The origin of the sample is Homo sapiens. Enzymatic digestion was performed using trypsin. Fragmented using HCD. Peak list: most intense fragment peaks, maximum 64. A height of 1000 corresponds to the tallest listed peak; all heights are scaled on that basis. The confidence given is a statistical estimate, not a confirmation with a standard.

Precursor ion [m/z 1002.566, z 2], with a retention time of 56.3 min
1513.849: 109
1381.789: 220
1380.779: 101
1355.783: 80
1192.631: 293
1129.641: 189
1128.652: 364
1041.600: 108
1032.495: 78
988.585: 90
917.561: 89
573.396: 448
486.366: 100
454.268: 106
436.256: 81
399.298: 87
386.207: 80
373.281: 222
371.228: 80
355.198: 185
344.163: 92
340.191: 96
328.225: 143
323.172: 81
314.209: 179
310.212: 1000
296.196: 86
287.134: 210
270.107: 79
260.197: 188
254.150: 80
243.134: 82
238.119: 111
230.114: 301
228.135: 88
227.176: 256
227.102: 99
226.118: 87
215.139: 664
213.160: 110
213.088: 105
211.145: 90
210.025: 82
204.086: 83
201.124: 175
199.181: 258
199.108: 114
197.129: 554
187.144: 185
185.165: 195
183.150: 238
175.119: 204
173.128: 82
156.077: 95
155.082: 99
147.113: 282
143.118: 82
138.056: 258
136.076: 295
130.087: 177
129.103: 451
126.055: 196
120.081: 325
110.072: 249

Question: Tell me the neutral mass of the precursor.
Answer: Taking the proton mass 1.00728 off the m/z and then multiplying by 2 gives 2003.117 Da.

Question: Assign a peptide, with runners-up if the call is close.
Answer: ITIVGTGAVGM(ox)AC(cam)AISILLK, very high

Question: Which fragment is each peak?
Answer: y1-H2O (129.103) | y1-NH3 (130.087) | y1 (147.113) | a2 (187.144) | b2-H2O (197.129) | b2 (215.139) | int(GAV) (228.135) | int(TGA) (230.114) | y2 (260.197) | int(GTGA) (287.134) | int(TIV-H2O) (296.196) | b3-H2O (310.212) | int(TIV) (314.209) | b3 (328.225) | int(TIVG) (371.228) | y3 (373.281) | y4 (486.366) | y5 (573.396) | y9 (988.585) | y11-CH4SO (1128.652) | y11 (1192.631) | y16-CH4SO (1513.849)